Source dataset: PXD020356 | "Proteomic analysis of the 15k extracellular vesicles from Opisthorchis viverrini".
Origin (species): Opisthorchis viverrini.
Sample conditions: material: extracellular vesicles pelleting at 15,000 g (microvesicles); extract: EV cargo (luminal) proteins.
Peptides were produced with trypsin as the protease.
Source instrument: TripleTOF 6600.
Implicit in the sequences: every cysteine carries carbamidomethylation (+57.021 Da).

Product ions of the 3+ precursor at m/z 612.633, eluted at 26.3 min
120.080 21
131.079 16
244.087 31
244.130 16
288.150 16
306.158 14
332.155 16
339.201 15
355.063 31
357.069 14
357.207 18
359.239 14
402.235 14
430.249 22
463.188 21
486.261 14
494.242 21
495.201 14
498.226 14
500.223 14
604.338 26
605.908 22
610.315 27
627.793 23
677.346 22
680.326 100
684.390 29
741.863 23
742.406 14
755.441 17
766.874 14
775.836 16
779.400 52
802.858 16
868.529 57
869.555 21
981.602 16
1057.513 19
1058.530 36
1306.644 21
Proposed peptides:
#1 AATIQATEDGVVWAM(ox)TR | highly likely
Modified residues: oxidation on M15
Elemental formula: C78H126N22O27S
Calculated mass: 1834.8883 Da
Explained intensity: 28%
Bonds covered: 5 of 16
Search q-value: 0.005
Precursor neutral mass: 1834.877 Da
Stretches of unproven order: A1-T3, Q5-V11, A14-R17
Ions assigned: y5 = 680.326 | y6 = 779.400 | y4 = 494.242 | b11 = 1057.513 | b4 = 357.207 | b3 = 244.130 | y5-NH3++ = 332.155 | b4-H2O = 339.201